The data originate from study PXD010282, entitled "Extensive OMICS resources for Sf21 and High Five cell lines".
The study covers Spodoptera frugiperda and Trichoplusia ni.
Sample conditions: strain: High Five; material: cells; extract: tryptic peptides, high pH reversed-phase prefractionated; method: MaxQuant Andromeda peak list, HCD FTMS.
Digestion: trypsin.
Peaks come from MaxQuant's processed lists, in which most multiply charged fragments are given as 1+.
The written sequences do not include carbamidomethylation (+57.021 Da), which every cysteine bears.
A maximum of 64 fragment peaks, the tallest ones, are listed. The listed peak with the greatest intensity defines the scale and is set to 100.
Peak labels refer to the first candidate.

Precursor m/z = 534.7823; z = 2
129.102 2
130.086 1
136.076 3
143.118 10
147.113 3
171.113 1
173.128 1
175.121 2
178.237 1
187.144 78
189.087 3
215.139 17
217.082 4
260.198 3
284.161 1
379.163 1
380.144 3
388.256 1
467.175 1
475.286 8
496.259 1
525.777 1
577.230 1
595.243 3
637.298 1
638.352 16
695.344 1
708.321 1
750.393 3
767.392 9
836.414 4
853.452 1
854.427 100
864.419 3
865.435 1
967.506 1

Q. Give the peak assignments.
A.
y1: 147.113
y2: 260.198
y3: 388.256
y4: 475.286
y5: 638.352
y6: 767.392
y7: 854.427
y8: 967.506
b2: 215.139
y1-H2O: 129.102
y1-NH3: 130.086
y7-H2O: 836.414
b3-H2O: 284.161
a2: 187.144
prec-H2O^2+: 525.777
int SE-CO: 189.087
int SE: 217.082
int YSQ: 379.163
int SEY: 380.144
int SEYS: 467.175
immonium Y: 136.076

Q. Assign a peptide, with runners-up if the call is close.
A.
1. TLSEYSQLK, firm

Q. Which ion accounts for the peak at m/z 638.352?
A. mz=638.352; ion=y5; description=the last 5 residues (YSQLK), charge 1+

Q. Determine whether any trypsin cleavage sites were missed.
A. There are none.